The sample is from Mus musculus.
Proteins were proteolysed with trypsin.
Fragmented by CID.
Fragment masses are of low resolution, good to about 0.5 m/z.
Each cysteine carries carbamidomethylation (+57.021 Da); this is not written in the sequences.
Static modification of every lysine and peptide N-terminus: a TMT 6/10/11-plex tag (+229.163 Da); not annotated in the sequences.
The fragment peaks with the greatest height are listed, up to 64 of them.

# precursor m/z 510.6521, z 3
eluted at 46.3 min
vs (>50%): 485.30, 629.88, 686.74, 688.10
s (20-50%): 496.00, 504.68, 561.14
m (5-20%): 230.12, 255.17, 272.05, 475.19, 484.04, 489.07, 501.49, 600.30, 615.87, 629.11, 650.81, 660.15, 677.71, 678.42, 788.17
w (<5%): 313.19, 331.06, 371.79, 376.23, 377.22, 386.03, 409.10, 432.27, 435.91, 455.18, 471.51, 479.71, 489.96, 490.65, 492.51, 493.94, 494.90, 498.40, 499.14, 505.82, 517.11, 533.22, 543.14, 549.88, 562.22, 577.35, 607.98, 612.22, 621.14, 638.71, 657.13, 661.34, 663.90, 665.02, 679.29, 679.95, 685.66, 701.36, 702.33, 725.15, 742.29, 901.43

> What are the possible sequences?
TTEVQLKPR
Certainty: high, 99%
Other contenders: n/a

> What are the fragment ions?
  255.17 y2-17
  272.05 y2
  331.06 b1
  371.79 y4^2+
  432.27 b2
  485.30 y6^2+
  504.68 precursor-18^3+
  533.22 a3
  549.88 y7^2+
  561.14 b3
  562.22 b3 isotope
  600.30 y8^2+
  612.22 y3-17
  629.88 b7^2+
  660.15 b4
  661.34 b4 isotope
  678.42 b8^2+
  742.29 y4
  788.17 b5

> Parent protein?
Protein FAM193A (Fam193a, Q8CGI1), residues 1076 to 1084.

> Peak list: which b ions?
b1, b2, b3, b4, b5, b7 and b8.